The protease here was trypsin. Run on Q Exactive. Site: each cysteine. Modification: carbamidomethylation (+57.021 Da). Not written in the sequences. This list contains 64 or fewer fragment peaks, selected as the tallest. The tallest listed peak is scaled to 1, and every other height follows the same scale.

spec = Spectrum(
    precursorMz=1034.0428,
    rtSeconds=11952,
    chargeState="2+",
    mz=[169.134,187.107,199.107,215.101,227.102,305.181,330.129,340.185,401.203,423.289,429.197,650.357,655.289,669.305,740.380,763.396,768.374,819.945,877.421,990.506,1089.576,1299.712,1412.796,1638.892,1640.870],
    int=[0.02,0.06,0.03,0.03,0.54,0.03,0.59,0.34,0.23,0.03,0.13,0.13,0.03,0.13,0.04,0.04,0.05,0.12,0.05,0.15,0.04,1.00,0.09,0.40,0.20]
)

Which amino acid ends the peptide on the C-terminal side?
That is lysine (K).

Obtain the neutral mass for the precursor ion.
Result 2066.071 Da; calc: (m/z − 1.00728) × 2.

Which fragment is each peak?
- 187.107: a2
- 199.107: internal PE-CO
- 215.101: b2
- 227.102: internal PE
- 305.181: y3
- 330.129: b3
- 340.185: internal PEI
- 401.203: a4
- 429.197: b4
- 650.357: y12 2+
- 655.289: b6
- 740.380: a7
- 768.374: b7
- 819.945: y15 2+
- 877.421: y8
- 990.506: y9
- 1089.576: y10
- 1299.712: y12
- 1412.796: y13
- 1638.892: y15

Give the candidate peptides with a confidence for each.
VDDVPEIPLVLDNTLESAK (very high, 99%)

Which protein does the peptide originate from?
RL4e, ribosomal protein 4e 60S large ribosomal subunit (RL4e, B8C239, Thalassiosira pseudonana), residues 142 to 160.

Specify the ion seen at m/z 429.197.
What appears at m/z 429.197 is b4, namely the first 4 residues (VDDV), charge 1+.

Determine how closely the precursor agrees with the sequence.
Theory gives m/z 1034.0464; the error is then -3.5 ppm.

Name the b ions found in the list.
b2, b3, b4, b6 and b7.